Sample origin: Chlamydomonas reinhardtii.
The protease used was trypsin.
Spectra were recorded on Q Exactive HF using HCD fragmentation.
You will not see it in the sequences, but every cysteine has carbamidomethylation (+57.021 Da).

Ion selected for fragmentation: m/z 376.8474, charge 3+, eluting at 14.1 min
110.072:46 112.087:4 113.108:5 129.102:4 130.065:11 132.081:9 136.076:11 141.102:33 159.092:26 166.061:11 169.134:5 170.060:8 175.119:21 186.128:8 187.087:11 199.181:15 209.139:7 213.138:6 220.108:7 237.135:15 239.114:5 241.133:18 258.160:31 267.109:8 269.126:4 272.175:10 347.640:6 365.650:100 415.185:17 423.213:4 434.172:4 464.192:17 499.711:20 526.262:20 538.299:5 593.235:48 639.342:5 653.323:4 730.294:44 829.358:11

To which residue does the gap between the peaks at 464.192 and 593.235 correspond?
The residue matching the gap of 129.043 is glutamate (E), residue mass 129.043.

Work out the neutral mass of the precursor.
First m/z − 1.00728, then × 3: 1127.520 Da.

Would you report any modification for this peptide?
Modifications to report: none.

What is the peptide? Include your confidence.
LWVHECER
Est. probability: 98%

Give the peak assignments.
y1 (175.119), y3 (464.192), y4 (593.235), y5 (730.294), y5^2 (365.650), y6 (829.358), y6^2 (415.185), y7-NH3^2 (499.711), a2 (272.175), int VH-CO (209.139), int VH (237.135), int HE-CO (239.114), int HE (267.109), int WVH (423.213), imm. H (110.072), imm. R-NH3 (112.087), imm. W (159.092)

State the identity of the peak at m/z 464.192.
The peak at m/z 464.192 is y3: the last 3 residues (CER), charge 1+.

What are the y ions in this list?
y1, y3, y4, y5 and y6.

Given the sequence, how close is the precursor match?
The calculated m/z equals 376.8467; accordingly, the error equals +1.9 ppm.

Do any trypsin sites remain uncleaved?
Missed sites: 0.